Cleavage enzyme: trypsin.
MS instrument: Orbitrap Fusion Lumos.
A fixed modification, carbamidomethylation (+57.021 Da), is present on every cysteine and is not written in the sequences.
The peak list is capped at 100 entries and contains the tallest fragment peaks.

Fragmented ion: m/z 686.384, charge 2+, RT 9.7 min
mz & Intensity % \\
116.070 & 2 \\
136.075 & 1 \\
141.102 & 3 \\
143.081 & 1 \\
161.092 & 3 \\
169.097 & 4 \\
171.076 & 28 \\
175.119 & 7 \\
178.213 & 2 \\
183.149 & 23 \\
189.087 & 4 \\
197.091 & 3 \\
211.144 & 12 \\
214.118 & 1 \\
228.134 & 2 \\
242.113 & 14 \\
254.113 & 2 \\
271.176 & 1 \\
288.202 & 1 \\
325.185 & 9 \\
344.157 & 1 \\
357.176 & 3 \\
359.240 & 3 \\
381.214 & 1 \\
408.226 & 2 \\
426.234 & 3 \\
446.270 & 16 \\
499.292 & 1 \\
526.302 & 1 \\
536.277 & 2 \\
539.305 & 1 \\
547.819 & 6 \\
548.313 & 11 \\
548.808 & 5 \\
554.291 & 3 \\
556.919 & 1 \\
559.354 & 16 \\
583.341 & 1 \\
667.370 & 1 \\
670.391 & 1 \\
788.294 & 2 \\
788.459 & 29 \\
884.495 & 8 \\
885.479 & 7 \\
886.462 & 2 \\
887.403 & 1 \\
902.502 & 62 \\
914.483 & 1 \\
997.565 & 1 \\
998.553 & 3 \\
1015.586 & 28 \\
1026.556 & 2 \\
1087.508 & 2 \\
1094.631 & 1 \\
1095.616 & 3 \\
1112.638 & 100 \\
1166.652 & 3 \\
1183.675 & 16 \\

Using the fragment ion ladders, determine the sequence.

The precursor sits at m/z 686.384 with charge 2+, so the neutral mass is 1370.753 Da.

From the C-terminus, the y series, with water plus one proton (19.018) as its origin:
y1 175.119: +156.101 = R
y2 288.202: +113.083 = L/I
y3 359.240: +71.038 = A
y4 446.270: +87.030 = S
y5 559.354: +113.084 = L/I
y7 788.459: +229.105 = maybe Q + T; order not shown
y8 902.502: +114.043 = N
y9 1015.586: +113.084 = L/I
y10 1112.638: +97.052 = P
y11 1183.675: +71.037 = A
MH+ exceeds the last y ion by 188.09, corresponding to maybe S + T; order not shown

b series, N-terminal residue first, counted from a proton (1.007):
b2 189.087: +188.080 = maybe G + M, or S + T; order not shown
b4 357.176: +168.089 = maybe A + P; order not shown

Result: [188.080]APLN[229.105]LSALR, incomplete where a mass is shown. Leu and Ile weigh the same, so both are written L.

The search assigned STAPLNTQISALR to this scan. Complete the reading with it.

ST weighs 188.080, for the gap of 188.080.
TQ weighs 229.106, for the gap of 229.105.
Calculated mass 1370.752 Da; observed 1370.753 Da.

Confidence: high
Identified fragments: 1112.638: y10, 902.502: y8, 788.459: y7, 171.076: b2-18, 1015.586: y9, 183.149: int. PL-28, 559.354: y5, 446.270: y4, 1183.675: y11, 242.113: b3-18, 211.144: int. PL, 548.313: y10-17^2+, 325.185: int. PLN, 884.495: y8-18, 175.119: y1, 885.479: y8-17, 547.819: y10-18^2+, 169.097: int. AP, 189.087: b2, 1095.616: y10-17, 1166.652: y11-17, 554.291: int. PLNTQ, 357.176: b4, 161.092: a2, 426.234: int. PLNT, 141.102: int. AP-28, 998.553: y9-17, 359.240: y3, 228.134: int. LN, 670.391: y6-17, 288.202: y2, 1094.631: y10-18, 499.292: y9-18^2+, 344.157: int. NTQ, 271.176: y2-17, 583.341: y11-18^2+